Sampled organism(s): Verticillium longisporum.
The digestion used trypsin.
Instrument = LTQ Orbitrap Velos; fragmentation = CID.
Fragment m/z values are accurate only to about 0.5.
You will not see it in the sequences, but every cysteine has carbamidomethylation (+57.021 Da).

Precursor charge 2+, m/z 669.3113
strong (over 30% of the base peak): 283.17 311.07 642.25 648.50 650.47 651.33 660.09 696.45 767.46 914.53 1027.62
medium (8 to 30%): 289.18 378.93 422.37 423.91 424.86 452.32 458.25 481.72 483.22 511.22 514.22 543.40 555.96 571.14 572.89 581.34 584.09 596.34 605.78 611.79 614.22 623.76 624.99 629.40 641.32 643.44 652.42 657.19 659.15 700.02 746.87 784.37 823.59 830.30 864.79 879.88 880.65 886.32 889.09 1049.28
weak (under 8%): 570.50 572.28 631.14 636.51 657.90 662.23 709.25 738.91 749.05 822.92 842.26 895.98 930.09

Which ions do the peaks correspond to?
289.18 is y3+ +GGR; 452.32 is y4+ +Y; 581.34 is y5+ +E; 696.45 is y6+ +D; 767.46 is y7+ +A; 914.53 is y8+ +F; 1027.62 is y9+ +L; 311.07 is b2+ +FY; 642.25 is b5+ +LFA; 886.32 is b7+ +DE; 283.17 is a2+; 543.40 is a4+; 660.09 is precursor-H2O++; 643.44 is b5+ isotope

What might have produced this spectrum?
FYLFADEYGGR (99%)

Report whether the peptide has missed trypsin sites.
Missed cleavages: none.